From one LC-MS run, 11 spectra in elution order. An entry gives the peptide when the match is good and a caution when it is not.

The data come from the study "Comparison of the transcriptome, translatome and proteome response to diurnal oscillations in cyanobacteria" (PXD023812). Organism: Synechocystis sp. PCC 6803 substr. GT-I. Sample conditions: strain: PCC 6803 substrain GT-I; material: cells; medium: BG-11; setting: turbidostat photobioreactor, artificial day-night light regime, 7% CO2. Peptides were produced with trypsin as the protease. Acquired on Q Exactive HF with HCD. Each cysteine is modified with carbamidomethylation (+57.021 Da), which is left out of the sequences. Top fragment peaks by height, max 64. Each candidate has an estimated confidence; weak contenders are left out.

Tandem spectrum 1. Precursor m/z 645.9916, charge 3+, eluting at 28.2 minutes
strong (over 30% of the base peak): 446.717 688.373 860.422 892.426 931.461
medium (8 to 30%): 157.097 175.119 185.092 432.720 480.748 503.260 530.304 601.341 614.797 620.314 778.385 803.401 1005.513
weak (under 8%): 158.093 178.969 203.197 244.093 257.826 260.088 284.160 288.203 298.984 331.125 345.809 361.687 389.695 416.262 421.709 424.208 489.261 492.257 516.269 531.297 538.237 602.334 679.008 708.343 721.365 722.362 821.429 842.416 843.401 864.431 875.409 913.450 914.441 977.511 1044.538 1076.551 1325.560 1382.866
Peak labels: 175.119: y1; 288.203: y2; 416.262: y3; 530.304: y4; 601.341: y5; 688.373: y6; 803.401: y7; 860.422: y8; 931.461: y9; 1044.538: y10; 185.092: b2; 284.160: b3; 492.257: b5; 620.314: b6; 721.365: b7; 778.385: b8; 389.695: b8^2+; 892.426: b9; 446.717: b9^2+; 1005.513: b10; 503.260: b10^2+; 1076.551: b11; 158.093: y1-NH3; 842.416: y8-H2O; 843.401: y8-NH3; 421.709: y8-H2O^2+; 913.450: y9-H2O; 914.441: y9-NH3; 157.097: a2; 864.431: a9; 977.511: a10; 244.093: int. AGD; 260.088: int. GDS; 331.125: int. AGDS
Candidate peptides:
  [+26.0157]-SAVAHQTGNLAGDSANQLR | 85%
Calculated monoisotopic mass: 1934.9559 Da
Error: -1.5 ppm
Bonds covered: 16 of 18

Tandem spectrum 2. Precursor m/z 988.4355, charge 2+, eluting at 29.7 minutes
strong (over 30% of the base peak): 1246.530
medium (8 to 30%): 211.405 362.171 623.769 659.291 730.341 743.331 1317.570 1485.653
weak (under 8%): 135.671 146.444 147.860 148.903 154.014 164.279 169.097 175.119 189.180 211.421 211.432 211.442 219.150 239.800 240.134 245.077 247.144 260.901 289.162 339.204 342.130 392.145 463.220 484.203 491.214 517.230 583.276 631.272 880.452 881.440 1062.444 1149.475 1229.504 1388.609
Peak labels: 175.119: y1; 289.162: y3; 1062.444: y10; 1149.475: y11; 1246.530: y12; 623.769: y12^2+; 1317.570: y13; 1388.609: y14; 1485.653: y15; 743.331: y15^2+; 247.144: b2; 362.171: b3; 491.214: b4; 730.341: b7; 1229.504: y12-NH3; 219.150: a2; 463.220: a4; 169.097: int. PA; 240.134: int. PAA; 245.077: int. DE; 342.130: int. DEP; 392.145: int. FDE
Candidate peptides:
  VFDEPAAPSQGSQN[+0.9840]EEGGR | 70%
  VFDEPAAPSQGSQ[+0.9840]NEEGGR | 15%
  VFDEPAAPSQ[+0.9840]GSQNEEGGR | 15%
Positional isomers that this scan does not fully resolve.

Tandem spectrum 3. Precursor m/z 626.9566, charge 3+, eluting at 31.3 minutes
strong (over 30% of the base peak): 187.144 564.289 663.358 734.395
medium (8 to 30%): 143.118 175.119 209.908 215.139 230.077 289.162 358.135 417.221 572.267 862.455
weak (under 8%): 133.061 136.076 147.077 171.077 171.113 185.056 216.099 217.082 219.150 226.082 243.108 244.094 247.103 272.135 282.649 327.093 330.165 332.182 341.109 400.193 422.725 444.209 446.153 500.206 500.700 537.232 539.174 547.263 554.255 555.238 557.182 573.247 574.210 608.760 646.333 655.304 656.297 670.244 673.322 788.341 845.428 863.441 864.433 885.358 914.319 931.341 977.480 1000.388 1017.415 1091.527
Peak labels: 175.119: y1; 289.162: y2; 417.221: y3; 564.289: y4; 282.649: y4^2+; 663.358: y5; 332.182: y5^2+; 734.395: y6; 862.455: y7; 977.480: y8; 1091.527: y9; 215.139: b2; 330.165: b3; 444.209: b4; 572.267: b5; 673.322: b6; 788.341: b7; 1017.415: b9; 272.135: y2-NH3; 400.193: y3-NH3; 547.263: y4-NH3; 646.333: y5-NH3; 845.428: y7-NH3; 554.255: b5-H2O; 555.238: b5-NH3; 655.304: b6-H2O; 885.358: b8-NH3; 1000.388: b9-NH3; 187.144: a2; 143.118: int. AV-CO; 171.113: int. AV; 216.099: int. N[+0.9840]Q-CO; 217.082: int. TD; 230.077: int. N[+0.9840]N; 243.108: int. NQ; 244.094: int. N[+0.9840]Q; 358.135: int. N[+0.9840]NQ; 446.153: int. TDNN[+0.9840]
Candidate peptides:
  TLN[+0.9840]NQTDNN[+0.9840]QAVFQNR | 85%
  TLN[+0.9840]NQTDN[+0.9840]NQAVFQNR | 10%
Positional isomers that this scan does not fully resolve.
Calculated monoisotopic mass: 1877.8504 Da
Error: -1.3 ppm
Bonds covered: 14 of 15

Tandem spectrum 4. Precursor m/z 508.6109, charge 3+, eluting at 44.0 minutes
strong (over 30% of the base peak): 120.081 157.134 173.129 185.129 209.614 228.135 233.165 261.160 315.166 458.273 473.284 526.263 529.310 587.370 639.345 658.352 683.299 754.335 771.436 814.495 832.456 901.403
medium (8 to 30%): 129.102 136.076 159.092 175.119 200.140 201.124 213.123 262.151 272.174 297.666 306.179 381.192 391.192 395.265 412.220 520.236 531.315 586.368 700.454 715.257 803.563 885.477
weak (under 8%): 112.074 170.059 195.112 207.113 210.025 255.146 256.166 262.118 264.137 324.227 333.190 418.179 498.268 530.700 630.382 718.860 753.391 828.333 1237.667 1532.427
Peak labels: 175.119: y1; 272.174: y2; 458.273: y4; 529.310: y5; 658.352: y6; 771.436: y7; 885.477: y8; 213.123: b2; 412.220: b4; 526.263: b5; 639.345: b6; 753.391: b7; 255.146: y2-NH3; 195.112: b2-H2O; 185.129: a2; 256.166: a3; 498.268: a5
Candidate peptides:
  [+26.0157]-VSAQNINIEASVPR | 85%
Calculated monoisotopic mass: 1522.8104 Da
Error: +0.3 ppm
Bonds covered: 10 of 13

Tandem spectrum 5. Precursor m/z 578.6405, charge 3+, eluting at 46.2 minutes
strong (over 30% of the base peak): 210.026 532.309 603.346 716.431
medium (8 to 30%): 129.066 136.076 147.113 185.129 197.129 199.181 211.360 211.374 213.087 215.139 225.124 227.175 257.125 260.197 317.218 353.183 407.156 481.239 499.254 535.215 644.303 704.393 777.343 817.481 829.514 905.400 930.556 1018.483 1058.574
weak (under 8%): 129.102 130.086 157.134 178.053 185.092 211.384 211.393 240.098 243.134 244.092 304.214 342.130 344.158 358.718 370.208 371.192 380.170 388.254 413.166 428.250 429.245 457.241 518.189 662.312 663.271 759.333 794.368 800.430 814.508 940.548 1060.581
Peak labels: 147.113: y1; 260.197: y2; 317.218: y3; 532.309: y5; 603.346: y6; 716.431: y7; 358.718: y7^2+; 829.514: y8; 243.134: b2; 371.192: b3; 499.254: b4; 662.312: b5; 777.343: b6; 905.400: b7; 1018.483: b8; 129.102: y1-H2O; 130.086: y1-NH3; 428.250: y4-NH3; 940.548: y9-NH3; 225.124: b2-H2O; 353.183: b3-H2O; 481.239: b4-H2O; 644.303: b5-H2O; 759.333: b6-H2O; 215.139: a2; 157.134: int. LA-CO; 185.129: int. LA; 199.181: int. IL-CO; 227.175: int. IL; 244.092: int. N[+0.9840]Q; 257.125: int. QQ; 344.158: int. ASQG; 370.208: int. IQQ; 407.156: int. QYN[+0.9840]; 535.215: int. QQYN[+0.9840]; 136.076: imm(Y)
Candidate peptides:
  EIQQYN[+0.9840]QILASQGLK | 98%
Calculated monoisotopic mass: 1732.8996 Da
Error: +0.1 ppm
Bonds covered: 12 of 14

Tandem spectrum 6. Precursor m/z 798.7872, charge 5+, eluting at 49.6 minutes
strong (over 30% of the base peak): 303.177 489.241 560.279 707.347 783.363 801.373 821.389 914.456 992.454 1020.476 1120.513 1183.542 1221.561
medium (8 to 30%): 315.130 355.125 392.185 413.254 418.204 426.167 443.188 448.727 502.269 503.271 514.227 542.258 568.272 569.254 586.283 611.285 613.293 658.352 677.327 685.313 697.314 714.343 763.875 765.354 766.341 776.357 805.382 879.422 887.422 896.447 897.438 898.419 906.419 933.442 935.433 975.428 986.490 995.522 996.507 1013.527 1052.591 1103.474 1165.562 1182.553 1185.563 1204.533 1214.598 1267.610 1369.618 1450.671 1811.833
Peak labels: 303.177: y2; 418.204: y3; 489.241: y4; 560.279: y5; 707.347: y6; 821.389: y7; 935.433: y8; 992.454: y9; 1120.513: y10; 1221.561: y11; 611.285: y11^2+; 1450.671: y13; 776.357: y14^2+; 1811.833: y16; 906.419: y16^2+; 1182.553: y20^2+; 1267.610: y22^2+; 586.283: b6; 714.343: b7; 801.373: b8; 914.456: b9; 1013.527: b10; 975.428: y9-NH3; 1204.533: y11-NH3; 568.272: b6-H2O; 569.254: b6-NH3; 697.314: b7-NH3; 783.363: b8-H2O; 896.447: b9-H2O; 897.438: b9-NH3; 995.522: b10-H2O; 996.507: b10-NH3; 315.130: int. ADQ
Candidate peptides:
  ALTDNAQSLVN[+0.9840]GAAQAVYNKFPYTTQTQGNNFAADQR picked at isotope +1 | 85%
Calculated monoisotopic mass: 3987.8987 Da
Bonds covered: 20 of 36

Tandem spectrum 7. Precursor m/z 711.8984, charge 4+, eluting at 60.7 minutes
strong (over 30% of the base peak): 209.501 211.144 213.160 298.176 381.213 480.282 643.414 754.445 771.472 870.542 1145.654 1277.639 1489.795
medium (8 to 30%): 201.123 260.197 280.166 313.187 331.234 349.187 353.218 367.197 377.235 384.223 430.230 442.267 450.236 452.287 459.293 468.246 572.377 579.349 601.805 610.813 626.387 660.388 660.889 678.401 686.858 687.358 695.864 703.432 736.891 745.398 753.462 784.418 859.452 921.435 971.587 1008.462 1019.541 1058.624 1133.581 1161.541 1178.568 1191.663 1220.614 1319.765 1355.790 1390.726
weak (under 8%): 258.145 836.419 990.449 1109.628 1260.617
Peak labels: 260.197: y2; 331.234: y3; 459.293: y4; 572.377: y5; 643.414: y6; 771.472: y7; 870.542: y8; 971.587: y9; 1058.624: y10; 1145.654: y11; 1355.790: y13; 678.401: y13^2+; 213.160: b2; 626.387: b6; 1019.541: b9; 1133.581: b10; 1220.614: b11; 610.813: b11^2+; 1390.726: b13; 695.864: b13^2+; 1489.795: b14; 745.398: b14^2+; 442.267: y4-NH3; 754.445: y7-NH3; 367.197: b4-H2O; 480.282: b5-H2O; 601.805: b11-H2O^2+; 686.858: b13-H2O^2+; 687.358: b13-NH3^2+; 736.891: b14-NH3^2+; 201.123: int. SL; 211.144: int. PI; 258.145: int. KE; 280.166: int. PIS-H2O; 298.176: int. PIS; 313.187: int. QAI; 384.223: int. AIQA
Candidate peptides:
  VLN[+0.9840]GLKETYNSLGVPISSTVQAIQAIK | 60%

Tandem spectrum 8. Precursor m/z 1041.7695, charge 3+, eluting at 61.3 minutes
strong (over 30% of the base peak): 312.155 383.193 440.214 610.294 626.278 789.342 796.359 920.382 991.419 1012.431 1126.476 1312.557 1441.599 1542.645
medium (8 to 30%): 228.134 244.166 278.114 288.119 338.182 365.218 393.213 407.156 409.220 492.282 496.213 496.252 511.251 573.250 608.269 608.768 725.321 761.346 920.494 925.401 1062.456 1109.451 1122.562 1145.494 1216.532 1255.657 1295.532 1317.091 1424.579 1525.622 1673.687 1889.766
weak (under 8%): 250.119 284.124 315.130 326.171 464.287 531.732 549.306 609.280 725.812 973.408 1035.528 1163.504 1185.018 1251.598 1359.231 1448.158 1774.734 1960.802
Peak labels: 338.182: y2; 409.220: y3; 496.252: y4; 610.294: y5; 725.321: y6; 796.359: y7; 925.401: y8; 1012.431: y9; 1126.476: y10; 1312.557: y11; 1441.599: y12; 1542.645: y13; 1673.687: y14; 1774.734: y15; 1889.766: y16; 1960.802: y17; 312.155: b3; 383.193: b4; 440.214: b5; 511.251: b6; 626.278: b7; 789.342: b8; 920.382: b9; 991.419: b10; 1062.456: b11; 1163.504: b12; 1109.451: y10-NH3; 1295.532: y11-NH3; 1424.579: y12-NH3; 1525.622: y13-NH3; 608.269: b7-H2O; 973.408: b10-H2O; 1145.494: b12-H2O; 1216.532: b13-H2O; 761.346: a8; 288.119: int. TAD; 315.130: int. GEAG; 407.156: int. GADY
Candidate peptides:
  [+26.0157]-VGEAGADYMAATADTMTEWNSEADNSAYR | 90%
Calculated monoisotopic mass: 3122.2870 Da
Error: -0.1 ppm
Bonds covered: 25 of 28

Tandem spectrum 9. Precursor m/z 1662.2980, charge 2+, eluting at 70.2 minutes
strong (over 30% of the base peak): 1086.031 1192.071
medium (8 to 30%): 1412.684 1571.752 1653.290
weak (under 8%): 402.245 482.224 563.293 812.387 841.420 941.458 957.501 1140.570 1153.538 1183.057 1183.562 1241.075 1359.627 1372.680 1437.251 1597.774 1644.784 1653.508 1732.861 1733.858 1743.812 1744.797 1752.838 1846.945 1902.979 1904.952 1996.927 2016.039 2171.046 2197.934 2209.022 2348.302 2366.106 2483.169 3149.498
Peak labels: 841.420: y7; 1140.570: y10; 1571.752: y14; 1743.812: y16; 2171.046: y20; 1086.031: y20^2+; 1192.071: y22^2+; 1412.684: y26^2+; 1597.774: y30^2+; 941.458: b9; 1153.538: b11; 1752.838: b17; 2483.169: b24; 3149.498: b30; 2366.106: y22-NH3; 1183.057: y22-H2O^2+; 1183.562: y22-NH3^2+; 1241.075: y23-NH3^2+; 482.224: b5-H2O; 1653.290: parent-H2O^2+
Candidate peptides:
  EAALDIVNDPN[+0.9840]GITRGDCSAIVAEIAGYFDR | 90%
Calculated monoisotopic mass: 3322.5776 Da
Error: +1.2 ppm
Bonds covered: 9 of 30

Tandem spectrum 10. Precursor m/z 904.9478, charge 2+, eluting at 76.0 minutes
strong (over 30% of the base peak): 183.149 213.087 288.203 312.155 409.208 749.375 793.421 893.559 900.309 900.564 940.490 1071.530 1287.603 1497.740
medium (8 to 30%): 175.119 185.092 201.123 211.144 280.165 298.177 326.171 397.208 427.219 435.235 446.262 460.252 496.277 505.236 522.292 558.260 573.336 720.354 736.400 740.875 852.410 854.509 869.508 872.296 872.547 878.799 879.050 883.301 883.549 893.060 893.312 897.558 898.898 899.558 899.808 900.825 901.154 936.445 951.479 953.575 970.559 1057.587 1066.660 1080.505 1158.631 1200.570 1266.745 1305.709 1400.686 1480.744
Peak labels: 175.119: y1; 288.203: y2; 460.252: y4; 573.336: y5; 736.400: y6; 793.421: y7; 940.490: y8; 1071.530: y9; 1200.570: y10; 1287.603: y11; 1400.686: y12; 1497.740: y13; 749.375: y13^2+; 213.087: b2; 312.155: b3; 409.208: b4; 522.292: b5; 720.354: b7-H2O; 185.092: a2; 183.149: int. PL-CO; 201.123: int. LS; 211.144: int. PL; 280.165: int. PLS-H2O; 298.177: int. PLS; 427.219: int. PLSE; 558.260: int. PLSEM
Candidate peptides:
  [+26.0157]-ADVPLSEMFGYIGDLR | 90%
Calculated monoisotopic mass: 1807.8815 Da
Error: -0.2 ppm
Bonds covered: 13 of 15

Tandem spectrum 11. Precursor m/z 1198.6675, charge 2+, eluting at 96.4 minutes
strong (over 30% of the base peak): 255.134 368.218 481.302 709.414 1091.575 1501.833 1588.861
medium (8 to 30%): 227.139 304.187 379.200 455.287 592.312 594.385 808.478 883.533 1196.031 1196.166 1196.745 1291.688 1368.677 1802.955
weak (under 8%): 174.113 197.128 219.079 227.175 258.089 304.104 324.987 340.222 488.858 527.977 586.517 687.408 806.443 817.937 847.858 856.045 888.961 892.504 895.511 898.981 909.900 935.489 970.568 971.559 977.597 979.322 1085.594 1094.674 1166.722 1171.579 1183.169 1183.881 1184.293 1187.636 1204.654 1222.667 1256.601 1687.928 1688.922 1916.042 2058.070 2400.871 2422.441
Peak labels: 379.200: y3; 592.312: y6; 806.443: y8; 935.489: y9; 1091.575: y11; 1204.654: y12; 1291.688: y13; 1501.833: y15; 1588.861: y16; 1687.928: y17; 1802.955: y18; 1916.042: y19; 255.134: b2; 368.218: b3; 481.302: b4; 594.385: b5; 709.414: b6; 808.478: b7; 895.511: b8; 1187.636: y12-NH3; 227.139: a2; 340.222: a3; 227.175: int. IL; 455.287: int. LLLD; 1688.922: y17 iso1
Candidate peptides:
  [+26.0157]-DILLLDVSPLSLGVETLGGVMTK | 90%
Calculated monoisotopic mass: 2395.3284 Da
Error: -3.3 ppm
Bonds covered: 14 of 22